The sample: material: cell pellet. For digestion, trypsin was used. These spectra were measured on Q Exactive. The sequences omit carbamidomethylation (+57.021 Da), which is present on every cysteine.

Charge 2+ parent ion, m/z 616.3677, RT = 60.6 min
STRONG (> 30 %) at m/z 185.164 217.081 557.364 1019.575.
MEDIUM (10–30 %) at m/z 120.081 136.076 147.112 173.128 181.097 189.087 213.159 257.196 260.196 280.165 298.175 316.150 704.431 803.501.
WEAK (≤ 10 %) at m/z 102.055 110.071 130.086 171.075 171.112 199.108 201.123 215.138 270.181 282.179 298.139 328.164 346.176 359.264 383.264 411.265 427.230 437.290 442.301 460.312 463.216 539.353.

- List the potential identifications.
  - LVSEVFPTVLK, very high, 99%

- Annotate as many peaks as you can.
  {"imm(E)": 102.055, "imm(F)": 120.081, "y1-NH3": 130.086, "y1": 147.112, "int. PT-CO": 171.112, "int. TV-CO": 173.128, "int. PT-H2O": 181.097, "a2": 185.164, "int. SE-CO": 189.087, "int. PT": 199.108, "int. TV": 201.123, "b2": 213.159, "int. SE": 217.081, "y2": 260.196, "y5-H2O^2": 270.181, "int. PTV-H2O": 280.165, "b3-H2O": 282.179, "int. VSE-H2O": 298.139, "int. PTV": 298.175, "int. VSE": 316.150, "int. FPT-H2O": 328.164, "int. FPT": 346.176, "y3": 359.264, "y4-H2O": 442.301, "y4": 460.312, "int. SEVF": 463.216, "y5-H2O": 539.353, "y5": 557.364, "y6": 704.431, "y7": 803.501, "y9": 1019.575}

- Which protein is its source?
  Lipoprotein (HMPREF9195_02135, A0AA87NQW1, Treponema medium), residues 64 to 74.

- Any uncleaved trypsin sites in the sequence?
  None were missed.

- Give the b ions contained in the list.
  b2.

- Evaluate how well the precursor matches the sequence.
  Error -1.2 ppm vs. calculated m/z 616.3685.